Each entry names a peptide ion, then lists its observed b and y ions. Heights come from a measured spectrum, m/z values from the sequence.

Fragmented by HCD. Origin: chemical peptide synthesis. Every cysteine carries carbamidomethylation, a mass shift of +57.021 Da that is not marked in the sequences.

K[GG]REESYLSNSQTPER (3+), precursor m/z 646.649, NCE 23
```
[1221.586, 3] [b9]
[1107.543, 16] [b8]
[1031.512, 13] [y9]
[1020.511, 43] [b7]
[918.428, 96] [y8]
[907.427, 56] [b6]
[882.413, 4] [b14^2]
[831.396, 55] [y7]
[769.366, 36] [b12^2]
[744.363, 11] [b5]
[718.842, 25] [b11^2]
[717.353, 54] [y6]
[657.331, 6] [b4]
[654.813, 38] [b10^2]
[641.307, 71] [y11^2]
[630.321, 39] [y5]
[611.297, 18] [b9^2]
[597.791, 5] [y10^2]
[554.275, 52] [b8^2]
[516.259, 11] [y9^2]
[510.759, 100] [b7^2]
[502.262, 50] [y4]
[459.717, 15] [y8^2]
[454.217, 33] [b6^2]
[416.201, 9] [y7^2]
[401.214, 55] [y3]
[372.685, 3] [b5^2]
[359.180, 6] [y6^2]
[175.119, 5] [y1]
```

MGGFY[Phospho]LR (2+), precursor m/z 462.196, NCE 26
```
[792.344, 100] [y6]
[735.323, 33] [y5]
[678.301, 10] [y4]
[531.233, 16] [y3]
[396.676, 5] [y6^2]
[368.165, 7] [y5^2]
[339.654, 3] [y4^2]
[288.203, 4] [y2]
[246.091, 6] [b3]
[189.069, 14] [b2]
[175.119, 4] [y1]
```

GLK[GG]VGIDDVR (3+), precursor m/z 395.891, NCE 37
```
[773.415, 5] [y7]
[674.347, 18] [y6]
[617.325, 4] [y5]
[569.341, 3] [b5]
[512.319, 3] [b4]
[504.241, 23] [y4]
[413.251, 13] [b3]
[399.229, 5] [b7^2]
[389.214, 14] [y3]
[274.187, 100] [y2]
[175.119, 20] [y1]
[171.113, 6] [b2]
```

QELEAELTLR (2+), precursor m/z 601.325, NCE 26
```
[1073.584, 7] [y9]
[944.541, 67] [y8]
[831.457, 63] [y7]
[702.414, 100] [y6]
[700.315, 1] [b6]
[631.377, 51] [y5]
[571.272, 2] [b5]
[502.335, 34] [y4]
[500.235, 4] [b4]
[472.774, 8] [y8^2]
[389.251, 26] [y3]
[371.193, 12] [b3]
[288.203, 9] [y2]
[258.108, 35] [b2]
[175.119, 7] [y1]
```

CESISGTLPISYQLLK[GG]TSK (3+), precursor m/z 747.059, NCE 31
```
[1391.789, 56] [y11]
[1294.737, 11] [y10]
[1181.652, 75] [y9]
[1094.620, 31] [y8]
[931.557, 33] [y7]
[875.491, 15] [y15^2]
[848.382, 30] [b8]
[803.499, 62] [y6]
[752.940, 15] [y12^2]
[735.298, 18] [b7]
[696.398, 100] [y11^2]
[690.414, 53] [y5]
[591.330, 8] [y9^2]
[577.330, 56] [y4]
[577.229, 5] [b5]
[547.814, 5] [y8^2]
[490.197, 9] [b4]
[377.113, 50] [b3]
[335.193, 37] [y3]
[290.081, 56] [b2]
[234.145, 17] [y2]
[147.113, 24] [y1]
```

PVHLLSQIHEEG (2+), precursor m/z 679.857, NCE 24
```
[1162.585, 13] [y10]
[1025.526, 32] [y9]
[912.442, 35] [y8]
[888.530, 14] [b8]
[799.358, 26] [y7]
[775.446, 11] [b7]
[642.341, 33] [b11^2]
[584.267, 13] [y5]
[581.796, 100] [y10^2]
[577.819, 27] [b10^2]
[560.355, 18] [b5]
[513.298, 17] [b9^2]
[471.183, 23] [y4]
[447.271, 22] [b4]
[334.187, 17] [b3]
[197.128, 9] [b2]
```

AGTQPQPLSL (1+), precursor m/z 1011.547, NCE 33
```
[880.452, 2] [b9]
[793.420, 2] [b8]
[680.336, 2] [b7]
[654.382, 36] [y6]
[583.283, 18] [b6]
[557.329, 3] [y5]
[455.225, 10] [b5]
[429.271, 100] [y4]
[358.172, 19] [b4]
[332.218, 3] [y3]
[230.114, 14] [b3]
[219.134, 8] [y2]
[129.066, 3] [b2]
```

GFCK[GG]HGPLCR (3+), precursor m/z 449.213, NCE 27
```
[739.367, 26] [y6]
[644.806, 13] [y9^2]
[602.308, 43] [y5]
[571.271, 100] [y8^2]
[545.286, 22] [y4]
[491.256, 23] [y7^2]
[448.234, 9] [y3]
[370.187, 15] [y6^2]
[335.150, 7] [y2]
[301.658, 11] [y5^2]
[273.147, 8] [y4^2]
[205.097, 17] [b2]
[175.119, 13] [y1]
```

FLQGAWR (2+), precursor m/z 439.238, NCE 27
```
[730.399, 13] [y6]
[617.315, 100] [y5]
[489.257, 50] [y4]
[432.235, 3] [y3]
[389.218, 3] [b3]
[365.703, 4] [y6^2]
[361.198, 5] [y2]
[309.161, 5] [y5^2]
[261.160, 16] [b2]
[175.119, 7] [y1]
```

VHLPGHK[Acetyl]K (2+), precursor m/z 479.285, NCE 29
```
[811.457, 1] [b7]
[721.436, 49] [y6]
[641.352, 2] [b6]
[608.352, 100] [y5]
[511.299, 6] [y4]
[454.277, 7] [y3]
[429.751, 23] [y7^2]
[406.232, 3] [b7^2]
[361.221, 1] [y6^2]
[350.219, 57] [b3]
[317.218, 11] [y2]
[237.135, 87] [b2]
[147.113, 4] [y1]
```

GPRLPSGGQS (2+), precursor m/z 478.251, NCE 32
```
[850.453, 16] [b9]
[722.394, 100] [b8]
[665.373, 71] [b7]
[608.352, 43] [b6]
[532.236, 5] [y6]
[521.319, 9] [b5]
[425.730, 15] [b9^2]
[424.267, 36] [b4]
[361.701, 26] [b8^2]
[333.190, 14] [b7^2]
[311.183, 28] [b3]
[261.163, 10] [b5^2]
[234.108, 7] [y2]
[155.081, 2] [b2]
[106.050, 19] [y1]
```

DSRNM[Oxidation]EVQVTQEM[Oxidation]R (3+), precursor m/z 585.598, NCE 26
```
[1075.484, 10] [b9]
[1006.499, 2] [y8]
[976.415, 37] [b8]
[907.430, 58] [y7]
[848.357, 49] [b7]
[779.372, 69] [y6]
[749.288, 58] [b6]
[680.303, 100] [y5]
[620.246, 8] [b5]
[588.769, 10] [b10^2]
[579.255, 36] [y4]
[538.245, 21] [b9^2]
[503.753, 1] [y8^2]
[488.711, 43] [b8^2]
[473.210, 2] [b4]
[454.219, 5] [y7^2]
[451.197, 20] [y3]
[424.682, 31] [b7^2]
[390.189, 7] [y6^2]
[375.148, 45] [b6^2]
[359.167, 3] [b3]
[340.655, 19] [y5^2]
[322.154, 7] [y2]
[310.626, 5] [b5^2]
[290.131, 3] [y4^2]
[175.119, 4] [y1]
```